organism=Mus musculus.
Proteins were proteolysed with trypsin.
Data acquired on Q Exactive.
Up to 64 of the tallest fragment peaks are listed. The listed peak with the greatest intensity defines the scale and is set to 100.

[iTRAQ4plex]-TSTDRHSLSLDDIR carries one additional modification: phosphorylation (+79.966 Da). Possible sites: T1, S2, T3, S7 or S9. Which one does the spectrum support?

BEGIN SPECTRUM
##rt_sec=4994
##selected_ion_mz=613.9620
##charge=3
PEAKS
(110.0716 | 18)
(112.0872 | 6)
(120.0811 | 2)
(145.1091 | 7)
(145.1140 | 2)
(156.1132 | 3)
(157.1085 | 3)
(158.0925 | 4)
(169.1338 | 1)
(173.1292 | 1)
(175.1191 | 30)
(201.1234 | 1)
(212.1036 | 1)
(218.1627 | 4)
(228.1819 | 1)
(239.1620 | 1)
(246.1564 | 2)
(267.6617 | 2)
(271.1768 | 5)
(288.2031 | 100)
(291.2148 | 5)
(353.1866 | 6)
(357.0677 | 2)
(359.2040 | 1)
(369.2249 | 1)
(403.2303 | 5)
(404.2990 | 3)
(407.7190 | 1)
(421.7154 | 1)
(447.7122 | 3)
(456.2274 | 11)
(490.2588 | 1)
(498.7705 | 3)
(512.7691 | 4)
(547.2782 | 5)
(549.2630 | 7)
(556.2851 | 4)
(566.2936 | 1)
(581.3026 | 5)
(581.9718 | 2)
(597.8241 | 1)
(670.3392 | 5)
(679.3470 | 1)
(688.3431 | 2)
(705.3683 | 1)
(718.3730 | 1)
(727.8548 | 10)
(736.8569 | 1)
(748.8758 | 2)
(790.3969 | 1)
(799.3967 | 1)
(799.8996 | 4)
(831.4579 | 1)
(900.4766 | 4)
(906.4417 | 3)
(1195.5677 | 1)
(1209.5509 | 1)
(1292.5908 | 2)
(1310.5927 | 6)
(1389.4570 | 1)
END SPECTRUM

S7 bears the modification, and the peptide is [iTRAQ4plex]-TSTDRHS[Phospho]LSLDDIR. Putting the modification on S7 matches y6 at 718.3730 and y7 at 831.4579; putting it on S9 does not. S7 fits b5^2 at 353.1866, b6^2 at 421.7154 and b4 at 549.2630; the alternative, T3, fails to. Checked against b5^2 at 353.1866, b6^2 at 421.7154 and b4 at 549.2630: S7 fits, no fit for S2.

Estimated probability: 99%
Identified fragments:
* 175.1191 = y1
* 288.2031 = y2
* 403.2303 = y3
* 718.3730 = y6
* 831.4579 = y7
* 246.1564 = b1
* 549.2630 = b4
* 705.3683 = b5
* 353.1866 = b5^2
* 421.7154 = b6^2
* 157.1085 = y1-18
* 158.0925 = y1-17
* 271.1768 = y2-17
* 407.7190 = y7-17^2
* 900.4766 = y8-98
* 748.8758 = y13-98^2
* 688.3431 = b5-17
* 456.2274 = b7-98^2
* 512.7691 = b8-98^2
* 556.2851 = b9-98^2
* 670.3392 = b11-98^2
* 727.8548 = b12-98^2
* 218.1627 = a1
* 581.3026 = precursor-98^3
* 173.1292 = int LS-28
* 201.1234 = int LS
* 110.0716 = H immonium
* 112.0872 = R-17 immonium
* 145.1091 = intact tag